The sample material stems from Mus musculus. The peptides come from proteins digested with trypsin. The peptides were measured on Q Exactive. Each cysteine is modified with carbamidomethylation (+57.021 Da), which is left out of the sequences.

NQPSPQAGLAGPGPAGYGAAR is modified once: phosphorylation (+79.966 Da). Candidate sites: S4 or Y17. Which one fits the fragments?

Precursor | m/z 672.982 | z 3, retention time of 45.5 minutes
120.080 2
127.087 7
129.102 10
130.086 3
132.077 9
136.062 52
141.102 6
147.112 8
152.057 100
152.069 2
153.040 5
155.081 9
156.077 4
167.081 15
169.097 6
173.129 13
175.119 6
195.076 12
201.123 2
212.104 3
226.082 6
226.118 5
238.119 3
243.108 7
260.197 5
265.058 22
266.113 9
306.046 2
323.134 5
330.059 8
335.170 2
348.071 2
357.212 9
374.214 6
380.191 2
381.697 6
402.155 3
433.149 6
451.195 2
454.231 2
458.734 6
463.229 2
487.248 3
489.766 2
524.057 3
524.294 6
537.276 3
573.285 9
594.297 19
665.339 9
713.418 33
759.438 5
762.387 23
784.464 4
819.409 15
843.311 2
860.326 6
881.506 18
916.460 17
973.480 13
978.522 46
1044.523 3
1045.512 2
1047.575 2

The site turns out to be S4: NQPS[+79.9663]PQAGLAGPGPAGYGAAR. y6 at 594.297, y8 at 762.387 and y10 at 916.460 will fit S4 but will not fit Y17.

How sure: very high
Peaks accounted for: y1 (175.119) | int. GPG (212.104) | b2-NH3 (226.082) | int. AGP (226.118) | b2 (243.108) | b3-NH3 (323.134) | y4 (374.214) | int. PGPAG (380.191) | y8++ (381.697) | y10++ (458.734) | y11++ (487.248) | y5 (537.276) | y6 (594.297) | y7 (665.339) | y8 (762.387) | y9 (819.409) | b8 (860.326) | y10 (916.460) | y11 (973.480) | y12 (1044.523)